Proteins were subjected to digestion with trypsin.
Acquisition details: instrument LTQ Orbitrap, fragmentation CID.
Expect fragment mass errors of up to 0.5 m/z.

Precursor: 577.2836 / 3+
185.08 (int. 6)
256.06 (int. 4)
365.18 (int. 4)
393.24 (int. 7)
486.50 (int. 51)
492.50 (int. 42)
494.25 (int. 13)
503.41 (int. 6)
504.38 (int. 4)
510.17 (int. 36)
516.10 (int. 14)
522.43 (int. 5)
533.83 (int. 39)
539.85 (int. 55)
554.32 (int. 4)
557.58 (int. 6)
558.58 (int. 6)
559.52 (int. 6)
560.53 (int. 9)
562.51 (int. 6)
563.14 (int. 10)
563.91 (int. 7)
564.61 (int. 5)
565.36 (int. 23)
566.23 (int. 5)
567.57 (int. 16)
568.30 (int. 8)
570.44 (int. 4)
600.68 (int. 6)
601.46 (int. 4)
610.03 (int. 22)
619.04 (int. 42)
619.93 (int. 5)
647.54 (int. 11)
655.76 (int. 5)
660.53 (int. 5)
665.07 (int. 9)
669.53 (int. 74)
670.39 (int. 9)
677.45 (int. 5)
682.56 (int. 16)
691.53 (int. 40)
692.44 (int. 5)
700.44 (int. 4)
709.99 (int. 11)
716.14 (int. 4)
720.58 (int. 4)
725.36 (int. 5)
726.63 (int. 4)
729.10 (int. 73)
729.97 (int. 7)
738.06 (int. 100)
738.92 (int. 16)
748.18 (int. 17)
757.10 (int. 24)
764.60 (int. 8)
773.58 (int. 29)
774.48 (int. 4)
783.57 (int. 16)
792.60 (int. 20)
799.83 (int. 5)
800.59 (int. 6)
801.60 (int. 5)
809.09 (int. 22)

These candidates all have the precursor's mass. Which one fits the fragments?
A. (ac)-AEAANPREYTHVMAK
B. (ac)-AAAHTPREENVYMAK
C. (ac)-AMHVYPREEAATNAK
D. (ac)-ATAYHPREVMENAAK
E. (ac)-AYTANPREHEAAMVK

It's B: (ac)-AAAHTPREENVYMAK. b and y ion matches: 6 for A, 18 for B, 4 for C, 4 for D and 6 for E.

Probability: 99%
Annotation:
- y12^2, 738.06
- y11^2, 669.53
- y14^3, 539.85
- y10^2, 619.04
- y8^2 or y12^3, 492.50
- b12^2, 691.53
- y13^2, 773.58
- b13^2, 757.10
- b11^2 or y10-H2O^2, 610.03
- y14^2, 809.09
- b14^2, 792.60
- b14-H2O^2, 783.57
- b12-H2O^2, 682.56
- y13^3, 516.10
- b5 or y4-H2O, 494.25
- b10^2, 560.53
- b4, 393.24
- b2, 185.08
- b9^2, 503.41
- y6, 725.36
- b3, 256.06
- y9^2, 570.44